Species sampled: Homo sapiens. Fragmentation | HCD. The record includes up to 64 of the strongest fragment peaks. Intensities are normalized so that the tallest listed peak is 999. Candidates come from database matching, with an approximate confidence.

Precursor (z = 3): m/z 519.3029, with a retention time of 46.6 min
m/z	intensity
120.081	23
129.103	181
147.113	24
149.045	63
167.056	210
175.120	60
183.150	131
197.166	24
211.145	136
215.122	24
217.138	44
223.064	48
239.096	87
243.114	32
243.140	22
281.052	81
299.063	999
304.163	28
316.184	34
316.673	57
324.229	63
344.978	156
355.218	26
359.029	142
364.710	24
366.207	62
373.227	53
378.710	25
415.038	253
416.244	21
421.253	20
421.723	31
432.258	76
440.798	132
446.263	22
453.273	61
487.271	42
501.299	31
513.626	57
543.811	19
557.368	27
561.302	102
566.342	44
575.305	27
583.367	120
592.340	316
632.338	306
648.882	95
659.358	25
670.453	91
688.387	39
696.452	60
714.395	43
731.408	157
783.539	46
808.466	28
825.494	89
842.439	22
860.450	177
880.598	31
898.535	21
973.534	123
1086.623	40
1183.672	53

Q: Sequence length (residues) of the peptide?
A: A total of 13 residues.

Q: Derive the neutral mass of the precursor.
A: 1554.887 Da, from (m/z − 1.00728) × 3.

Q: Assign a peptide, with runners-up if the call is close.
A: KMLPLLEVAEKER 99%

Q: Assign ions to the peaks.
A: y1 (175.120) | internal-LP-CO (183.150) | internal-LP (211.145) | b2-NH3 (243.114) | y2 (304.163) | y5++ (316.673) | internal-LPL (324.229) | b3-H2O (355.218) | y6++ (366.207) | b3 (373.227) | y7-H2O++ (421.723) | y3 (432.258) | internal-PLLE (453.273) | y8++ (487.271) | parent-NH3+++ (513.626) | y9++ (543.811) | y4 (561.302) | b5-NH3 (566.342) | b5 (583.367) | y10++ (592.340) | y5 (632.338) | y11++ (648.882) | b6 (696.452) | y6 (731.408) | b7-NH3 (808.466) | b7 (825.494) | y7-H2O (842.439) | y7 (860.450) | y8 (973.534) | y9 (1086.623) | y10 (1183.672)

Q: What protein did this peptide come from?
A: Olfactomedin-like protein 3 (OLFML3, Q9NRN5), residues 61 to 73.

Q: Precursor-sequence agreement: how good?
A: Theoretical m/z = 519.3007, thus error = +4.2 ppm.

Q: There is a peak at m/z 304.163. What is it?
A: At m/z 304.163 the ion is y2, which denotes the last 2 residues (ER), charge 1+.

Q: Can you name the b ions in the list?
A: b3, b5, b6 and b7.